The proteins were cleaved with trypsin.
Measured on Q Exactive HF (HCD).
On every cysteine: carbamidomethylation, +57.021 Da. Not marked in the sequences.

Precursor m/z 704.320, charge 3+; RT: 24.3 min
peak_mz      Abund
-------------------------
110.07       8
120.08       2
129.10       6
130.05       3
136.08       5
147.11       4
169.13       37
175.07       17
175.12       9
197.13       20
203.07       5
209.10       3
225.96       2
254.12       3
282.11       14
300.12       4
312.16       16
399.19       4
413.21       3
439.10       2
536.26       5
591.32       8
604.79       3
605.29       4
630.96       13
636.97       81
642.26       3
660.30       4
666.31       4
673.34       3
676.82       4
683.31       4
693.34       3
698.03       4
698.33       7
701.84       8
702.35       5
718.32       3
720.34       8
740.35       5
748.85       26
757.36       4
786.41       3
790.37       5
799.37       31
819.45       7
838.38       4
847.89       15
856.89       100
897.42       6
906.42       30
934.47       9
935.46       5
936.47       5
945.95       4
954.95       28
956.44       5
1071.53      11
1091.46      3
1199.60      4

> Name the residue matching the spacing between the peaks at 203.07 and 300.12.
Difference 97.05, in line with proline (P) (residue mass 97.05).

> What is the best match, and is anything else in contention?
1. DSPVDTGSSGHHDLDTALMR: 99%

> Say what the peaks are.
Imm-H (110.07), internal-PV-CO (169.13), a2 (175.07), y1 (175.12), internal-PV (197.13), b2 (203.07), b3-H2O (282.11), b3 (300.12), internal-PVD (312.16), b4 (399.19), internal-PVDT (413.21), y9++ (536.26), y5 (591.32), y18+++ (636.97), y12++ (676.82), y13++ (720.34), y14++ (748.85), y15-H2O++ (790.37), y15++ (799.37), y16-H2O++ (847.89), y16++ (856.89), y17-H2O++ (897.42), y17++ (906.42), y8 (934.47), y18-H2O++ (945.95), y18++ (954.95), y9 (1071.53)